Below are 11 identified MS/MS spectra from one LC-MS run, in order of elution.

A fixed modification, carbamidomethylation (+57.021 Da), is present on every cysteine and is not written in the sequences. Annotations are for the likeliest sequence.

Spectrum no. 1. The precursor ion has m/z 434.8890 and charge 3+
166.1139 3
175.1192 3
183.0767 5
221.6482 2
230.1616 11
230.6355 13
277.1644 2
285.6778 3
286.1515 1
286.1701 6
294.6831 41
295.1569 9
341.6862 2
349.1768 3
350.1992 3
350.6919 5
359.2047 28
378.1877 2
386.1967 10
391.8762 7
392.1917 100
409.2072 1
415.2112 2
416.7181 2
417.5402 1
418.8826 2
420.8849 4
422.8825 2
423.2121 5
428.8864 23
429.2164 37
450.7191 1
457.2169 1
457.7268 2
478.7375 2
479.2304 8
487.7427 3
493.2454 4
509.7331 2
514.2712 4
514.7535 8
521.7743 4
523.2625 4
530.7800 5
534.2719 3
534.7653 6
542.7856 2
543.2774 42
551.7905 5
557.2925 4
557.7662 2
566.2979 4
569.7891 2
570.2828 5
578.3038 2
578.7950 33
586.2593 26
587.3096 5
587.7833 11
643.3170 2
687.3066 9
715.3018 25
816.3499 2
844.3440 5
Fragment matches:
230.1616: y3^2 +RRK
294.6831: y4^2 +E
359.2047: y5^2 +E
416.7181: y6^2 +D
551.7905: y9^2 +GGR
587.3096: y10^2 +A
391.8762: y10^3
586.2593: b6
715.3018: b7 +E
844.3440: b8 +E
221.6482: y3-17^2
285.6778: y4-18^2
286.1701: y4-17^2
350.1992: y5-18^2
350.6919: y5-17^2
514.2712: y8-18^2
542.7856: y9-18^2
543.2774: y9-17^2
578.3038: y10-18^2
578.7950: y10-17^2
183.0767: b2-18
687.3066: a7
816.3499: a8
428.8864: p-18^3
429.2164: p-17^3
286.1515: int(ER)
Leading candidate: [Acetyl]-SAGGRDEERRK - firm
Modifications: acetylation on the N-terminus; Elemental formula: C50H87N21O20; Calculated monoisotopic mass: 1301.6436 Da; Share of listed intensity explained: 57%; Bonds covered: 6 of 10; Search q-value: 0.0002

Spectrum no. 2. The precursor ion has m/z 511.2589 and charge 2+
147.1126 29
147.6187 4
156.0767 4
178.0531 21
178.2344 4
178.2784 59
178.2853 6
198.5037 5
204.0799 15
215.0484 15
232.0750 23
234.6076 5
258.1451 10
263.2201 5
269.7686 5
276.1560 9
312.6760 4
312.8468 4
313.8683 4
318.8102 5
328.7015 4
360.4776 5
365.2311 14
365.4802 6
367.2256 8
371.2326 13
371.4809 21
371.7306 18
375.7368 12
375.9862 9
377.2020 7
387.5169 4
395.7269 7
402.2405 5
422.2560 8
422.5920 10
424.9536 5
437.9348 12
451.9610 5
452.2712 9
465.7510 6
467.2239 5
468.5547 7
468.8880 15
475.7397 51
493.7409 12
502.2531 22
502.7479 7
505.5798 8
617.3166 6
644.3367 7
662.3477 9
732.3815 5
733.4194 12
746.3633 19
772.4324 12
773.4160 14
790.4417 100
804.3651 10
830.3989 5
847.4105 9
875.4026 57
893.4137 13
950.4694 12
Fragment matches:
147.1126: y1 +K
276.1560: y2 +E
377.2020: y3 +T
733.4194: y6 +SRL
790.4417: y7 +G
395.7269: y7^2
950.4694: y8 +C
475.7397: y8^2
232.0750: b2 +AC
746.3633: b7
875.4026: b8 +E
258.1451: y2-18
772.4324: y7-18
773.4160: y7-17
467.2239: y8-17^2
204.0799: a2
847.4105: a8
502.2531: p-18^2
502.7479: p-17^2
Leading candidate: ACGSRLTEK - firm
Modifications: only the fixed ones; Elemental formula: C40H72N14O15S; Calculated monoisotopic mass: 1020.5022 Da; Share of listed intensity explained: 50%; Bonds covered: 6 of 8; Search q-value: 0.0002

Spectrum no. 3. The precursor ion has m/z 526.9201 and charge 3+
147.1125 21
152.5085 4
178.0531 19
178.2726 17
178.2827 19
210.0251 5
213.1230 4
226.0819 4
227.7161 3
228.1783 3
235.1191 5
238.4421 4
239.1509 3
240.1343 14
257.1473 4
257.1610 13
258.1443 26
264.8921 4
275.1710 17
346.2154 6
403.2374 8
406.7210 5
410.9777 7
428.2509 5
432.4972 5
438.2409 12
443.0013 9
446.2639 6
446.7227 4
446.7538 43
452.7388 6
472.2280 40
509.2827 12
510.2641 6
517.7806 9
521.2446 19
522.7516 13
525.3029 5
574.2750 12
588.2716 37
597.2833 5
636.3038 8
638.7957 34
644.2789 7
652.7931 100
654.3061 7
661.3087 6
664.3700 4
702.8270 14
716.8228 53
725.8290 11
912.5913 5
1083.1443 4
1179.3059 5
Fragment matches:
147.1125: y1 +K
275.1710: y2 +Q
636.3038: y5 +TME
472.2280: b7^2
522.7516: b8^2 +T
588.2716: b9^2 +M
652.7931: b10^2 +E
716.8228: b11^2 +Q
257.1610: y2-18
258.1443: y2-17
644.2789: b10-17^2
521.2446: p-17^3
Leading candidate: RSRWNQDTMEQK - good
Modifications: none; Elemental formula: C64H103N23O22S; Calculated monoisotopic mass: 1577.7369 Da; Share of listed intensity explained: 49%; Bonds covered: 5 of 11; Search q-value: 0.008

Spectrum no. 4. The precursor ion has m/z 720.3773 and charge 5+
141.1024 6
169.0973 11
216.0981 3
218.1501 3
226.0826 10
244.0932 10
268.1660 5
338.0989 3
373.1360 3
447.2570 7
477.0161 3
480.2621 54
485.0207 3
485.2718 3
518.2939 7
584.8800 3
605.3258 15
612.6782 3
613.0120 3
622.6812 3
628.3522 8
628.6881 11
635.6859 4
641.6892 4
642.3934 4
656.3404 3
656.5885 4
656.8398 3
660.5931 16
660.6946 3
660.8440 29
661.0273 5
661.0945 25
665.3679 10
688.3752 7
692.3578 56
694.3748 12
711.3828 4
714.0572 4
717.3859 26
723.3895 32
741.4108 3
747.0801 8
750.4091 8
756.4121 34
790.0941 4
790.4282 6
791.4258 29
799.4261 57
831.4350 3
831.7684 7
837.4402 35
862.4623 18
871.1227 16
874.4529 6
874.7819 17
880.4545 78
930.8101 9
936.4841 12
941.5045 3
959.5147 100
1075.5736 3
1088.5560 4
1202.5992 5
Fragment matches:
218.1501: y2 +AK
447.2570: y4 +TQ
518.2939: y5 +A
605.3258: y6 +S
692.3578: y7 +S
791.4258: y8 +V
862.4623: y9 +A
959.5147: y10 +P
480.2621: y10^2
1088.5560: y11 +E
1202.5992: y12 +N
612.6782: b16^3
641.6892: b17^3 +S
665.3679: b18^3 +A
694.3748: b19^3 +S
723.3895: b20^3 +S
756.4121: b21^3 +V
799.4261: b22^3 +E
837.4402: b23^3 +N
880.4545: b24^3 +E
936.4841: b26^3 +PA
941.5045: y10-18
1075.5736: b20-18^2
141.1024: int(PA-28)
169.0973: int(PA)
216.0981: int(EN-28)
226.0826: int(EN-18)
244.0932: int(EN)
268.1660: int(PAV)
373.1360: int(ENE)
613.0120: b16^3 M+1
Leading candidate: ELRVLSNRRIGENLNASASSVENEPAVSSATQAK - good
Modifications: none; Elemental formula: C148H253N49O55; Calculated monoisotopic mass: 3596.8507 Da; Share of listed intensity explained: 71%; Bonds covered: 16 of 33; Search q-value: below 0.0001

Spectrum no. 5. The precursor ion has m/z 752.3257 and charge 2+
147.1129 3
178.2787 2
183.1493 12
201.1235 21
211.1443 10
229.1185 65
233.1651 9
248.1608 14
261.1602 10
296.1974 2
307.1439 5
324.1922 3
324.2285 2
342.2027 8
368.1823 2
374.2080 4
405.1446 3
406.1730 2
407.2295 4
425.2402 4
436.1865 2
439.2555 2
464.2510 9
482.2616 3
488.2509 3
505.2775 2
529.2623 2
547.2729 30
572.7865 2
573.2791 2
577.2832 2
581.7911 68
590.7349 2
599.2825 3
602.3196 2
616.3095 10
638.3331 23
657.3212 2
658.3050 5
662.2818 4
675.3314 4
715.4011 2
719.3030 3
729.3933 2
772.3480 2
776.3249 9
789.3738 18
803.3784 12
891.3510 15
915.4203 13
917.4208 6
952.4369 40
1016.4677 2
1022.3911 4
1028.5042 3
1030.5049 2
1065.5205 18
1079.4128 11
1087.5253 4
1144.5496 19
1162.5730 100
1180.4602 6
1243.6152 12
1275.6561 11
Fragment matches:
147.1129: y1 +K
307.1439: y2 +C
436.1865: y3 +E
662.2818: y5 +PE
719.3030: y6 +G
776.3249: y7 +G
891.3510: y8 +D
1022.3911: y9 +M
1079.4128: y10 +G
1180.4602: y11 +T
590.7349: y11^2
324.1922: b3 +[Gln->pyro-Glu]-QLV
425.2402: b4 +T
482.2616: b5 +G
407.2295: b4-18
464.2510: b5-18
296.1974: a3
Leading candidate: [Gln->pyro-Glu]-QLVTGMDGGPEECK - good
Modifications: cyclisation to pyroglutamate on the N-terminus; Elemental formula: C61H98N16O24S2; Calculated monoisotopic mass: 1502.6381 Da; Share of listed intensity explained: 13%; Bonds covered: 10 of 13; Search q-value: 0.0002
Apparently also in the isolation window: VELPLYNQPSDTK, charge 2, m/z 752.39; its peaks: b2 229.1185, y2 248.1608, b3 342.2027, b4 439.2555, y5 547.2729, y6 675.3314, b6 715.4011, y7 789.3738, y8 952.4369, y9 1065.5205, y10 1162.5730, y11 1275.6561

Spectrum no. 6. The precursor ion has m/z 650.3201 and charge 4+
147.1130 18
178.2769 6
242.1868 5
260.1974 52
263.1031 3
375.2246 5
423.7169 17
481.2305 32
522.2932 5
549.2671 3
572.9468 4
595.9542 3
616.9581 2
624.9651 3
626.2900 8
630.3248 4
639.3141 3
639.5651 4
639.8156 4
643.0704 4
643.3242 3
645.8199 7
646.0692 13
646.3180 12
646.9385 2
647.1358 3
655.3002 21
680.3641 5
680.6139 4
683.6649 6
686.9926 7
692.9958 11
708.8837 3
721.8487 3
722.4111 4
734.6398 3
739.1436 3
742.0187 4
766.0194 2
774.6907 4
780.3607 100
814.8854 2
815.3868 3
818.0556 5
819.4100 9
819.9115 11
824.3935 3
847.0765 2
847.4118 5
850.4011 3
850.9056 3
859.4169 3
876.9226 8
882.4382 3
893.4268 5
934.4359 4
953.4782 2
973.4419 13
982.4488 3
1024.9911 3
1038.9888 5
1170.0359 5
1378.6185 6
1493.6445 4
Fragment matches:
147.1130: y1 +K
260.1974: y2 +L
375.2246: y3 +D
522.2932: y4 +F
722.4111: y6 +SI
882.4382: y7 +C
953.4782: y8 +A
819.4100: y14^2
876.9226: y15^2 +D
934.4359: y16^2 +D
423.7169: b7^2
481.2305: b8^2 +D
549.2671: b14^3
572.9468: b15^3 +A
626.2900: b16^3 +C
982.4488: b17^2 +S
655.3002: b17^3
1038.9888: b18^2 +I
692.9958: b18^3
742.0187: b19^3 +F
1170.0359: b20^2 +D
780.3607: b20^3
818.0556: b21^3 +L
242.1868: y2-18
721.8487: b13-17^2
814.8854: b14-17^2
850.4011: b15-17^2
973.4419: b17-18^2
645.8199: p-18^4
646.0692: p-17^4
263.1031: int(FD)
646.3180: p-17^4 M+1
815.3868: b14-17^2 M+1
819.9115: y14^2 M+1
850.9056: b15-17^2 M+1
Leading candidate: RRSMSIDDTPRGSWACSIFDLK - firm
Modifications: only the fixed ones; Elemental formula: C110H176N34O35S2; Calculated monoisotopic mass: 2597.2479 Da; Share of listed intensity explained: 79%; Bonds covered: 11 of 21; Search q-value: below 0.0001

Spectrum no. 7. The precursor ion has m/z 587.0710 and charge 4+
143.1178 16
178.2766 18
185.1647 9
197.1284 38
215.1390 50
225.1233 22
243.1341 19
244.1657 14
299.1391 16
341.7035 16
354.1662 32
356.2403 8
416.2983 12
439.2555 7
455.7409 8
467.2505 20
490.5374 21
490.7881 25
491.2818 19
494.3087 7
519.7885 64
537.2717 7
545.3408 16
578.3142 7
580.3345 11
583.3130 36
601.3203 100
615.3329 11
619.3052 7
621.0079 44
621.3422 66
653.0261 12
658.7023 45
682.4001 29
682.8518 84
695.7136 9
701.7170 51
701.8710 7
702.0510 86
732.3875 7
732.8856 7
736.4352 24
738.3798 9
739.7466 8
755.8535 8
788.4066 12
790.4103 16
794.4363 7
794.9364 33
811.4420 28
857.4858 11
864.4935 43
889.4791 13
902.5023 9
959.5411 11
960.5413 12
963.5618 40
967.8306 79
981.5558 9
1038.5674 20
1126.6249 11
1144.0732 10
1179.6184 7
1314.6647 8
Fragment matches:
416.2983: y3 +IRK
545.3408: y4 +E
682.4001: y5 +H
341.7035: y5^2
811.4420: y6 +E
1038.5674: y9 +GGI
519.7885: y9^2
601.3203: y10^2 +Y
732.3875: y12^2 +VY
583.3130: y14^3 +RQ
621.0079: y15^3 +L
658.7023: y16^3 +L
701.7170: y17^3 +E
243.1341: b2 +EL
225.1233: b2-18
354.1662: b3-18
467.2505: b4-18
580.3345: b5-18
736.4352: b6-18
864.4935: b7-18
963.5618: b8-18
1126.6249: b9-18
215.1390: a2
621.3422: y15^3 M+1
702.0510: y17^3 M+1
732.8856: y12^2 M+1
Leading candidate: ELELLRQVYYGGIEHEIRK - firm
Modifications: none; Elemental formula: C106H169N29O31; Calculated monoisotopic mass: 2344.2539 Da; Share of listed intensity explained: 59%; Bonds covered: 11 of 18; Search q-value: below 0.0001

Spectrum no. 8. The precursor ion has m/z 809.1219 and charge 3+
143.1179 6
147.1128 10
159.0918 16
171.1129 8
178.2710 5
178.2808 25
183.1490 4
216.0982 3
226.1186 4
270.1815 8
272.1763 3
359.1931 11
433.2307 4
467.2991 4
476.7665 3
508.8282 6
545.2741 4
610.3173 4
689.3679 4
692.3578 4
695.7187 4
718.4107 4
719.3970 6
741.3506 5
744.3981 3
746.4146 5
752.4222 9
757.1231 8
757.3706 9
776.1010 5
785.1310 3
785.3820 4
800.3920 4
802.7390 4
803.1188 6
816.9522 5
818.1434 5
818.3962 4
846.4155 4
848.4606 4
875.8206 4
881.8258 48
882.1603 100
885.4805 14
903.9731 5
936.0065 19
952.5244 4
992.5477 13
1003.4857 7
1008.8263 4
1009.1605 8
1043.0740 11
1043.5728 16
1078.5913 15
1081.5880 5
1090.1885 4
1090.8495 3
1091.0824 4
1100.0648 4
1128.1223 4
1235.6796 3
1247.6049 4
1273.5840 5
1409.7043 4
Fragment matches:
147.1128: y1 +K
508.8282: y9^2
816.9522: y14^2
885.4805: y15^2 +H
936.0065: y16^2 +T
992.5477: y17^2 +L
1043.0740: y18^2 +T
1078.5913: y19^2 +A
719.3970: y19^3
1128.1223: y20^2 +V
752.4222: y20^3
776.1010: y21^3 +A
171.1129: b2 +VA
270.1815: b3 +V
1409.7043: b13
1081.5880: b20-18^2
143.1179: a2
803.1188: p-18^3
1043.5728: y18^2 M+1
Leading candidate: VAVATLTHEQMIDLLRTSVTVK - good
Modifications: none; Elemental formula: C106H185N29O33S; Calculated monoisotopic mass: 2424.3410 Da; Share of listed intensity explained: 31%; Bonds covered: 10 of 21; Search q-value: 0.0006

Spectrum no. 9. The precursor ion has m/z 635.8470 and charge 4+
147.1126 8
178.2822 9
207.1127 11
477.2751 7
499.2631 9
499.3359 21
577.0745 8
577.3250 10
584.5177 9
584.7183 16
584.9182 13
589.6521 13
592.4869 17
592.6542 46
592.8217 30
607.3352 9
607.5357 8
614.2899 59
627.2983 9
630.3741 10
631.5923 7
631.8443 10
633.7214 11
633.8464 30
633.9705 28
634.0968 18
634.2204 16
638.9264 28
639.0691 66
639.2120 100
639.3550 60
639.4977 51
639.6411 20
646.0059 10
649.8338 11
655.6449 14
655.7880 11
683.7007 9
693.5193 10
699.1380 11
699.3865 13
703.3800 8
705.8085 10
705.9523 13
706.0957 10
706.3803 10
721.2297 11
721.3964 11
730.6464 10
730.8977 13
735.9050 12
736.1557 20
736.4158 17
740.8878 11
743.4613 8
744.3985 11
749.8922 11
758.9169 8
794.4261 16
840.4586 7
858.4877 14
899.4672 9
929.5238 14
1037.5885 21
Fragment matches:
147.1126: y1 +K
499.3359: y4 +PRV
630.3741: y5 +M
743.4613: y6 +L
858.4877: y7 +D
929.5238: y8 +A
794.4261: y14^2
840.4586: b7
477.2751: b8^2 +I
649.8338: b11^2 +TED
706.3803: b12^2 +L
749.8922: b13^2 +S
899.4672: b16^2 +LAD
740.8878: b13-18^2
631.5923: p-17^4
631.8443: p-17^4 M+1
Leading candidate: KPRIEESITEDLSLADLMPRVK - good
Modifications: none; Elemental formula: C110H190N30O36S; Calculated monoisotopic mass: 2539.3680 Da; Share of listed intensity explained: 15%; Bonds covered: 11 of 21; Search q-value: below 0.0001

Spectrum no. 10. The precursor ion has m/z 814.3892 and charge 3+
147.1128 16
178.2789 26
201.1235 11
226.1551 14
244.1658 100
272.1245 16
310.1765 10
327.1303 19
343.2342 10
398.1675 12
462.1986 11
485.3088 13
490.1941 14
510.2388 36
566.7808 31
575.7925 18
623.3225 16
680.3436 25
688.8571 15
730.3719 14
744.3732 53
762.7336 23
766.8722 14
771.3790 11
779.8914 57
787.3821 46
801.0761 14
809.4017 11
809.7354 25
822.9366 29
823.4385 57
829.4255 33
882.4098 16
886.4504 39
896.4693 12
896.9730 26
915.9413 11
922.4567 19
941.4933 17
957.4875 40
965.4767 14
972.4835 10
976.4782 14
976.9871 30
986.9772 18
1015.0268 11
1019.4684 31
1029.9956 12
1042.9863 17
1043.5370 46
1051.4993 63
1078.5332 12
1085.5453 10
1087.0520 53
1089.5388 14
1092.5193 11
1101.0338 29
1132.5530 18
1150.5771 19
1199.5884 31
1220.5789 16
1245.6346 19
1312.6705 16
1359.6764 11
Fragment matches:
147.1128: y1 +K
310.1765: y2 +Y
822.9366: y13^2
896.4693: y14^2 +F
976.4782: y15^2 +C
327.1303: b3 +[Gln->pyro-Glu]-QNT
490.1941: b4 +Y
462.1986: a4
823.4385: y13^2 M+1
976.9871: y15^2 M+1
Leading candidate: [Gln->pyro-Glu]-QNTYCFPHSLRWIVSQMYK - good
Modifications: cyclisation to pyroglutamate on the N-terminus; Elemental formula: C112H161N29O29S2; Calculated monoisotopic mass: 2440.1456 Da; Share of listed intensity explained: 14%; Bonds covered: 6 of 18; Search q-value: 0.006

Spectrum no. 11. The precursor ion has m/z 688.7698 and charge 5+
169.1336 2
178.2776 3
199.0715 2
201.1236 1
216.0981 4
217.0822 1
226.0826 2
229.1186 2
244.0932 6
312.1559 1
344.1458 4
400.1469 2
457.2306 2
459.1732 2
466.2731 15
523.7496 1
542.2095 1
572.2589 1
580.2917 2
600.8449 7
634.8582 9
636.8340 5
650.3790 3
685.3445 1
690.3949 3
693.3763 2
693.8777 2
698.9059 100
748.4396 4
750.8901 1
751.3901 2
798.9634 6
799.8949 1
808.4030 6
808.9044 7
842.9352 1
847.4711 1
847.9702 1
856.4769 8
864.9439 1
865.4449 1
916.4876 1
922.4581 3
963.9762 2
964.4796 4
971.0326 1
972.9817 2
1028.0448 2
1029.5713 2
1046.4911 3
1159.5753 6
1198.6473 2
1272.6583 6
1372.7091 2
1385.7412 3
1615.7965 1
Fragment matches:
600.8449: y10^2
650.3790: y11^2 +V
698.9059: y12^2 +P
466.2731: y12^3
748.4396: y13^2 +V
798.9634: y14^2 +T
856.4769: y15^2 +D
1028.0448: y18^2 +DDL
244.0932: b2 +NE
1046.4911: b9
523.7496: b9^2
1159.5753: b10 +I
580.2917: b10^2
1272.6583: b11 +L
636.8340: b11^2
1385.7412: b12 +L
693.3763: b12^2
750.8901: b13^2 +D
1615.7965: b14 +D
808.4030: b14^2
864.9439: b15^2 +L
922.4581: b16^2 +D
972.9817: b17^2 +T
690.3949: y12-17^2
847.4711: y15-18^2
847.9702: y15-17^2
226.0826: b2-18
400.1469: b4-18
457.2306: b8-18^2
799.8949: b14-17^2
963.9762: b17-18^2
216.0981: a2
199.0715: int(ES-18)
201.1236: int(TV)
217.0822: int(ES)
229.1186: int(DI)
344.1458: int(LDD)
459.1732: int(DDLD)
693.8777: b12^2 M+1
751.3901: b13^2 M+1
808.9044: b14^2 M+1
865.4449: b15^2 M+1
964.4796: b17-18^2 M+1
Leading candidate: NESSPIRFDILLDDLDTVPVSTLQRTNPRK - good
Modifications: none; Elemental formula: C149H247N43O50; Calculated monoisotopic mass: 3438.8107 Da; Share of listed intensity explained: 90%; Bonds covered: 13 of 29; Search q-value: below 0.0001

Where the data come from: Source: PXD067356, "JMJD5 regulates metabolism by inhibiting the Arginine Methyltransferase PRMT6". Species in the dataset: Homo sapiens and Mus musculus. PAC digest on HILIC beads (KingFisher) with trypsin; nanoLC on 25 cm Aurora C18 column, 70 min gradient; Orbitrap Fusion Lumos, DIA mode (45 windows). Peptides were generated by digestion with trypsin. The mass spectrometer used was Orbitrap Fusion Lumos, with HCD as the fragmentation method.